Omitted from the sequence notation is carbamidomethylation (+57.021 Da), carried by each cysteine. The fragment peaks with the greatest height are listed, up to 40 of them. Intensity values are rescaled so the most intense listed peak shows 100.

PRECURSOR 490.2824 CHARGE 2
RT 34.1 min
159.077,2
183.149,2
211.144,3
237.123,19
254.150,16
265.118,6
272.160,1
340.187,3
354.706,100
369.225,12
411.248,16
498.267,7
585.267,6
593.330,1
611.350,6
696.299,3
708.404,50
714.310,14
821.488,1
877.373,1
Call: ASLPLEPPR (firm, 99%)
Chemical formula: C44H74N12O13
Mass error: +0.4 ppm
Bonds covered: 4 of 8
Stretches of unproven order: A1-S2, P4-L5, P7-R9
What each peak is:
y3: 369.23
y4: 498.27
y6(2+): 354.71
y7: 821.49
y7(2+): 411.25
b2: 159.08
b3: 272.16
b3-H2O: 254.15
b6-H2O: 593.33
LP-CO internal: 183.15
LP internal: 211.14
PLE internal: 340.19

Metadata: Experimental condition: run type: standard. The fragmentation method was HCD. The sample consists of synthetic peptides.